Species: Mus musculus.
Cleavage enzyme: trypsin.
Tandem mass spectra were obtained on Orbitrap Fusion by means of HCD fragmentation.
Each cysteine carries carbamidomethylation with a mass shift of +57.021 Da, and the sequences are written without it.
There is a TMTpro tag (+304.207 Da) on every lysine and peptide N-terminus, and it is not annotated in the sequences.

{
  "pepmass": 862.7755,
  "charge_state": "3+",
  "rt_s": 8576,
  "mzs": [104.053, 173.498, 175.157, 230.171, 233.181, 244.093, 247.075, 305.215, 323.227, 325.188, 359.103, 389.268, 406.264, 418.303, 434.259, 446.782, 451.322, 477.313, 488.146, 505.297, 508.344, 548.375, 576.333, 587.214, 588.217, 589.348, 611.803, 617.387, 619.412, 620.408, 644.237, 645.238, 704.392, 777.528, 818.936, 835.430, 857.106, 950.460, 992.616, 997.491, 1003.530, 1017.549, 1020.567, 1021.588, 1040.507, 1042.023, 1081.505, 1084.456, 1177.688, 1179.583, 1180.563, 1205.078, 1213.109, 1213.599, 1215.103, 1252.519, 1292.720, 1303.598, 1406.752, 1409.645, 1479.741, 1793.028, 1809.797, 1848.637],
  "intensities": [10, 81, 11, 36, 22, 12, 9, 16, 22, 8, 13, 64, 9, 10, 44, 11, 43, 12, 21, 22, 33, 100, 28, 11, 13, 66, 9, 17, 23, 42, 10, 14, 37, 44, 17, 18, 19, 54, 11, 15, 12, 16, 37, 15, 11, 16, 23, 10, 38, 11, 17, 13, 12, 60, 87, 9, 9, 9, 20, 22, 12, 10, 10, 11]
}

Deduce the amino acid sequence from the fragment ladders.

With a charge of 3+, the precursor at m/z 862.7755 amounts to 2585.305 Da as a neutral molecule.

y series | from C-terminus | start H2O + H+ (19.018):
y1 451.322: +432.304 = K(+304.21)
y2 508.344: +57.022 = G
y4 777.528: +269.184 = a mass that would fit L/I + R
y6 1021.588: +244.060 = a mass that would fit D + E
y 1177.688: +156.100 = a mass that would fit R, or G + V
y 1292.720: +115.032 = D
y 1406.752: +114.032 = N
How far from the last y ion to MH+? 1179.56 = an unread stretch

We read the b series from the N-terminus, starting from a proton (1.007):
b1 434.259: +433.252 = E with the terminal +304.21
b2 505.297: +71.038 = A
b3 576.333: +71.036 = A
b4 704.392: +128.059 = Q
b5 835.430: +131.038 = M
b6 950.460: +115.030 = D
b7 1081.505: +131.045 = M
b8 1180.563: +99.058 = V
b10 1409.645: +229.082 = a mass that would fit D + N
b 1809.797: +400.152 = an unread stretch

From these steps alone: EAAQMDMVND<156.100><244.060><269.184>GK.

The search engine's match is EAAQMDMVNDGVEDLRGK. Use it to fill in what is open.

156.100: GV, 156.090 by calculation
244.060: ED, 244.070 by calculation
269.184: LR, 269.185 by calculation
Total: 2585.307 Da calculated, 2585.305 Da from the precursor.

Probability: 0.99
Fragment matches: y1 +K (451.32), y2 +G (508.34), y4 +LR (777.53), y4(2+) (389.27), y5(2+) +D (446.78), y6 +E (1021.59), y8 +GV (1177.69), y8(2+) (589.35), y9 +D (1292.72), y10 +N (1406.75), y12(2+) +MV (818.94), b1 +E (434.26), b2 +A (505.30), b3 +A (576.33), b4 +Q (704.39), b5 +M (835.43), b6 +D (950.46), b7 +M (1081.51), b8 +V (1180.56), b10 +ND (1409.65), b14 (1809.80), y15-17(2+) (997.49), a1 (406.26), precursor-17(3+) (857.11), internal-MD (247.08), imm(M) (104.05), cleaved tag (305.22)